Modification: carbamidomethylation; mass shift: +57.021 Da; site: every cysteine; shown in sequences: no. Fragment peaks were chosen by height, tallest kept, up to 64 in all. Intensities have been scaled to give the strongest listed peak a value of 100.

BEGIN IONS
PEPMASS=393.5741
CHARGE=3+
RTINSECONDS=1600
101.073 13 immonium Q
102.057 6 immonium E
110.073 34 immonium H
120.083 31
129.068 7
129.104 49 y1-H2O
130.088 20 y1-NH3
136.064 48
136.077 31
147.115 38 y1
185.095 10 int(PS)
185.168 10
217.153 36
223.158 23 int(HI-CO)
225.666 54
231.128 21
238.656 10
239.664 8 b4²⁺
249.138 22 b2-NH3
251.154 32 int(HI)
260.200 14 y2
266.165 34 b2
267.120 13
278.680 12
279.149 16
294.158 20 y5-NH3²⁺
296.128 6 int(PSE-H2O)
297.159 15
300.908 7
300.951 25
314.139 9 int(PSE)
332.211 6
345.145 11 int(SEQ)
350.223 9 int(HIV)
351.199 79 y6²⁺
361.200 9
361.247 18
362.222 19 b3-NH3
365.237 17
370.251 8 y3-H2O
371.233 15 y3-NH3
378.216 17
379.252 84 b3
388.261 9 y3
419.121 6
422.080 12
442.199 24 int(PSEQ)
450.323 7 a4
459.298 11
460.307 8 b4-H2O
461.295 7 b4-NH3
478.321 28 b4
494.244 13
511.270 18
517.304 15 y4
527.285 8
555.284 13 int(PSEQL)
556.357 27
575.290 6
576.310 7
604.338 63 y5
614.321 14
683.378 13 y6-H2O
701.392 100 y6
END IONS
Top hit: KHIVPSEQLK
Certainty: 0.99
Formula: C53H91N15O15; Monoisotopic mass: 1177.6819 Da; Bond coverage: 8 of 9; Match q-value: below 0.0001; Source protein: Carbamoyl-phosphate synthase small subunit (CKN69_01940, A0A5F0MX12); Protein's organism: Carnobacterium divergens; Neutral mass: 1177.700 Da; Stretches of unproven order: K1-H2

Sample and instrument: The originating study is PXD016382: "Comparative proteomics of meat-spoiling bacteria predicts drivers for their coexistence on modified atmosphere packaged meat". Sample details: material: bacterial cells; medium: meat simulation medium; time: exponential growth phase. Proteins were cut into peptides with trypsin. Mass spectrometer Q Exactive HF-X, fragmentation HCD.